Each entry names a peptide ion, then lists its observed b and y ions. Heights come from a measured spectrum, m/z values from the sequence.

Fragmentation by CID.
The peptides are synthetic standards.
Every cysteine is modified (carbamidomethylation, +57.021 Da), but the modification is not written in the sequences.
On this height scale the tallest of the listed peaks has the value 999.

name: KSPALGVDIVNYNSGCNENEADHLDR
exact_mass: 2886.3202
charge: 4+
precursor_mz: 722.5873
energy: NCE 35
peak_list:
  202.1186: 1  # y3 2+
  216.1343: 3  # b2
  219.1101: 1  # y5 3+
  249.1577: 4  # b5 2+
  270.6481: 13  # y4 2+
  290.1459: 8  # y2
  313.1870: 11  # b3
  327.2027: 19  # b7 2+
  328.1616: 18  # y5 2+
  363.6801: 15  # y6 2+
  366.8319: 11  # y9 3+
  384.2242: 17  # b4
  384.7162: 54  # b8 2+
  403.2299: 14  # y3
  428.2014: 34  # y7 2+
  441.2582: 96  # b9 2+
  458.1897: 23  # y11 3+
  477.1969: 75  # y12 3+
  485.2229: 28  # y8 2+
  490.7924: 71  # b10 2+
  497.3082: 57  # b5
  506.2076: 52  # y13 3+
  540.2889: 55  # y4
  544.2219: 72  # y14 3+
  547.8138: 117  # b11 2+
  554.3297: 47  # b6
  598.5763: 121  # y15 3+
  606.7656: 94  # y10 2+
  629.3455: 256  # b12 2+
  636.5906: 228  # y16 3+
  653.3981: 89  # b7
  655.3158: 81  # y5
  669.6134: 221  # y17 3+
  686.3670: 245  # b13 2+
  707.3081: 145  # y18 3+
  715.2917: 133  # y12 2+
  726.3529: 22  # y6
  729.8830: 17  # b14 2+
  758.3937: 17  # b15 2+
  758.8077: 471  # y13 2+
  768.4250: 179  # b8
  797.6804: 54  # y21 3+
  815.8292: 789  # y14 2+
  835.3751: 52  # y22 3+
  838.4091: 38  # b16 2+
  855.3955: 35  # y7
  866.7345: 29  # b24 3+
  881.5091: 285  # b9
  891.4050: 133  # y24 3+
  895.4305: 31  # b17 2+
  897.3608: 460  # y15 2+
  905.0768: 221  # b25 3+
  920.4157: 74  # y25 3+
  954.3823: 999  # y16 2+
  969.4385: 63  # y8
  980.5775: 120  # b10
  1003.9165: 116  # y17 2+
  1060.4585: 26  # y18 2+
  1081.4946: 8  # b20 2+
  1094.6205: 63  # b11
  1098.4811: 15  # y9
  1117.9720: 34  # y19 2+
  1167.5062: 7  # y20 2+
  1174.5266: 9  # b22 2+
  1196.0170: 2  # y21 2+
  1212.5239: 7  # y10
  1252.5590: 5  # y22 2+
  1257.6837: 18  # b12
  1299.5981: 8  # b24 2+
  1336.6039: 2  # y24 2+
  1371.7267: 2  # b13
  1372.5546: 1  # y11
  1429.5760: 2  # y12
  1515.7802: 1  # b15
  1516.6082: 2  # y13

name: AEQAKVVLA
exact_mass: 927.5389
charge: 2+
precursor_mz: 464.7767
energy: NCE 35
peak_list:
  203.1390: 388  # y2
  265.1891: 1  # y5 2+
  300.7076: 5  # y6 2+
  302.2074: 44  # y3
  329.1456: 136  # b3
  363.7109: 128  # b7 2+
  400.1827: 173  # b4
  401.2758: 81  # y4
  420.2529: 999  # b8 2+
  429.2582: 102  # y8 2+
  528.2776: 105  # b5
  529.3708: 149  # y5
  600.4079: 331  # y6
  627.3461: 129  # b6
  726.4145: 960  # b7
  728.4665: 470  # y7
  839.4985: 339  # b8
  857.5091: 2  # y8

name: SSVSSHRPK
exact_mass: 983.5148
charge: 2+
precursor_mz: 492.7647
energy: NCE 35
peak_list:
  147.1128: 80  # y1
  175.0713: 337  # b2
  244.1656: 556  # y2
  269.1664: 191  # y4 2+
  274.1397: 103  # b3
  293.1350: 316  # b6 2+
  361.1718: 121  # b4
  371.1855: 444  # b7 2+
  400.2667: 528  # y3
  537.3256: 454  # y4
  585.2627: 46  # b6
  624.3576: 480  # y5
  711.3896: 534  # y6
  741.3638: 999  # b7
  810.4581: 172  # y7

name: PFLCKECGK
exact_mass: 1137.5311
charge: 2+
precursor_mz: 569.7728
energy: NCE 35
peak_list:
  204.1343: 45  # y2
  245.1284: 469  # b2
  247.1074: 7  # y4 2+
  311.1549: 5  # y5 2+
  358.2125: 176  # b3
  364.1649: 272  # y3
  388.1940: 15  # b6 2+
  391.1702: 22  # y6 2+
  447.7122: 217  # y7 2+
  468.2093: 33  # b7 2+
  493.2075: 210  # y4
  496.7201: 42  # b8 2+
  518.2432: 150  # b4
  521.2465: 586  # y8 2+
  621.3025: 229  # y5
  646.3381: 82  # b5
  775.3807: 165  # b6
  781.3331: 679  # y6
  894.4172: 999  # y7
  935.4114: 84  # b7
  992.4329: 140  # b8
  1041.4856: 165  # y8

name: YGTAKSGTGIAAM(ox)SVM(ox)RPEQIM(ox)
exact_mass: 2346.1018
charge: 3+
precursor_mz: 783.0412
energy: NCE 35
peak_list:
  261.1396: 1  # b5 2+
  279.1373: 74  # y2
  393.1768: 8  # b4
  395.1998: 7  # y6 2+
  407.1959: 24  # y3
  412.2009: 8  # b9 2+
  468.7175: 12  # y7 2+
  468.7429: 12  # b10 2+
  504.2614: 10  # b11 2+
  518.2517: 5  # y8 2+
  521.2719: 59  # b5
  536.2385: 1  # y4
  539.7800: 42  # b12 2+
  561.7678: 18  # y9 2+
  608.3038: 11  # b6
  613.2977: 41  # b13 2+
  633.2913: 161  # y5
  635.2855: 61  # y10 2+
  656.8137: 114  # b14 2+
  665.3253: 13  # b7
  670.8040: 38  # y11 2+
  706.3226: 96  # y12 2+
  706.3480: 96  # b15 2+
  762.8646: 63  # y13 2+
  766.3730: 86  # b8
  789.3923: 46  # y6
  791.3753: 9  # y14 2+
  823.3945: 7  # b9
  857.9162: 420  # b17 2+
  870.4099: 9  # y16 2+
  906.4426: 23  # b18 2+
  913.9259: 8  # y17 2+
  936.4277: 178  # y7
  936.4785: 178  # b10
  970.9639: 247  # b19 2+
  977.9734: 1  # y18 2+
  1007.5156: 36  # b11
  1013.4919: 3  # y19 2+
  1034.9932: 698  # b20 2+
  1035.4962: 698  # y8
  1064.0157: 11  # y20 2+
  1078.5527: 38  # b12
  1091.5352: 999  # b21 2+
  1092.5265: 569  # y21 2+
  1122.5282: 39  # y9
  1225.5881: 18  # b13
  1269.5636: 17  # y10
  1312.6201: 13  # b14
  1340.6007: 4  # y11
  1411.6378: 8  # y12
  1411.6886: 8  # b15
  1524.7219: 1  # y13

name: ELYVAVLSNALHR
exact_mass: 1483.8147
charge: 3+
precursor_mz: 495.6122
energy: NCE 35
peak_list:
  175.1190: 45  # y1
  213.1346: 14  # y3 2+
  243.1339: 27  # b2
  248.6532: 22  # y4 2+
  305.6746: 106  # y5 2+
  312.1779: 63  # y2
  349.1906: 226  # y6 2+
  405.7327: 999  # y7 2+
  406.1973: 414  # b3
  425.2619: 110  # y3
  455.2669: 709  # y8 2+
  496.2990: 12  # y4
  505.2657: 11  # b4
  540.3196: 384  # y10 2+
  576.3028: 29  # b5
  610.3420: 75  # y5
  621.8513: 317  # y11 2+
  655.8588: 28  # b12 2+
  675.3712: 11  # b6
  678.3933: 36  # y12 2+
  697.3740: 141  # y6
  788.4553: 7  # b7
  810.4581: 115  # y7
  909.5265: 2  # y8
  1060.5674: 1  # b10